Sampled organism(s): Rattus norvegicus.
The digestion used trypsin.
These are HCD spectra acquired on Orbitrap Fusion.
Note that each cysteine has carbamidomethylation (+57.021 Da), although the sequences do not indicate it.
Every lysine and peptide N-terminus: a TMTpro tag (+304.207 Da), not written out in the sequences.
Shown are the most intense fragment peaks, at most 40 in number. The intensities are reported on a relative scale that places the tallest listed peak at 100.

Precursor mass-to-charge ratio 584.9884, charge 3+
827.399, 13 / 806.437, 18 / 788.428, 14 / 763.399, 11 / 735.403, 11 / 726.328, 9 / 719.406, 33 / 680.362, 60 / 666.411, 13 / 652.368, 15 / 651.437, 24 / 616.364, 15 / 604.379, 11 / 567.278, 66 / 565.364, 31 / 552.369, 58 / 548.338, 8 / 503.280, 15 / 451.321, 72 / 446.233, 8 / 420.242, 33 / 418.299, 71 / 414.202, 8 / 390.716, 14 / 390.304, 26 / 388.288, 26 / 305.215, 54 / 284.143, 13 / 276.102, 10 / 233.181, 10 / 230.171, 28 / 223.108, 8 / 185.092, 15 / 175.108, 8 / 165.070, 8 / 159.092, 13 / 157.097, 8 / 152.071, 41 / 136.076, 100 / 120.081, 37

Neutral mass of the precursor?
It comes to 1751.943 Da, via (m/z − 1.00728) × 3.

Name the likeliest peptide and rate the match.
* DM(+15.99)LM(+15.99)QFVTK, confident, 99%

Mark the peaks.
{"120.081": "Imm-F", "305.215": "tag ion", "420.242": "b1", "451.321": "y1", "503.280": "b2-CH4SO", "552.369": "y2", "567.278": "b2", "616.364": "b3-CH4SO", "651.437": "y3", "652.368": "a3", "680.362": "b3", "763.399": "b4-CH4SO", "827.399": "b4"}

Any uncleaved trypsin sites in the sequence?
The peptide contains none.

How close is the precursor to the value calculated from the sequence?
Since the calculated m/z is 584.9888, the error works out to -0.8 ppm.